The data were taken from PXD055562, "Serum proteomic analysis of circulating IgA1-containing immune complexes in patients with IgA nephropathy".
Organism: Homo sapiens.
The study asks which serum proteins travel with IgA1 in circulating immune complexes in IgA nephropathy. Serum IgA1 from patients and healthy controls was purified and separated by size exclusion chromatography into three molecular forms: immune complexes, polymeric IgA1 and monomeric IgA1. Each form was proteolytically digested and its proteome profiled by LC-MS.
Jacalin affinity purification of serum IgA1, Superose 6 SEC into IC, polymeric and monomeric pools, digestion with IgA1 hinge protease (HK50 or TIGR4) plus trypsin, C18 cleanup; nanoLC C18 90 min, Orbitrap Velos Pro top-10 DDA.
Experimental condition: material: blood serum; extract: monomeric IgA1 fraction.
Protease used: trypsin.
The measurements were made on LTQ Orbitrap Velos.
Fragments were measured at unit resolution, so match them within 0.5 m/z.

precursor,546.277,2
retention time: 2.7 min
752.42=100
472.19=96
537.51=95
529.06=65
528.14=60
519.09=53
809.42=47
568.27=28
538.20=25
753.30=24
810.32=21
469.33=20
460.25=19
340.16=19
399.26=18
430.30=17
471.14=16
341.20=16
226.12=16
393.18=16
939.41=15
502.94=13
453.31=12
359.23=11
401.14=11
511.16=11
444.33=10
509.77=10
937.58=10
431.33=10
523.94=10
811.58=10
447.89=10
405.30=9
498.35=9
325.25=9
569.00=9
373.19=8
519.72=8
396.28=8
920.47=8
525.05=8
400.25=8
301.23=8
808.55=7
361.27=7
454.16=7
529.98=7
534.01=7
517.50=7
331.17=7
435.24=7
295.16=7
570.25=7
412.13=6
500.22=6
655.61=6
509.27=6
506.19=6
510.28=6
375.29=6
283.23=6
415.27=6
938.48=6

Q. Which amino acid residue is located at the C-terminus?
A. Residue: threonine (T).

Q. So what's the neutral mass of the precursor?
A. 1090.539 Da. Working: subtract the proton mass 1.00728 from the m/z, then multiply by 2.

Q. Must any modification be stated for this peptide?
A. No, there is none to report.

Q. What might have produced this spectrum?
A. QSSKHALGYT
Confidence: 90%

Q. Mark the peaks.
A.
m/z 283.23: y2
m/z 331.17: y6 2+
m/z 340.16: y3
m/z 435.24: y4-H2O
m/z 453.31: y4
m/z 506.19: y5-H2O
m/z 537.51: parent-H2O 2+
m/z 568.27: b5
m/z 752.42: b7
m/z 753.30: b7 13C
m/z 809.42: b8
m/z 810.32: b8 13C

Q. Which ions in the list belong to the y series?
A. y2, y3, y4 and y6.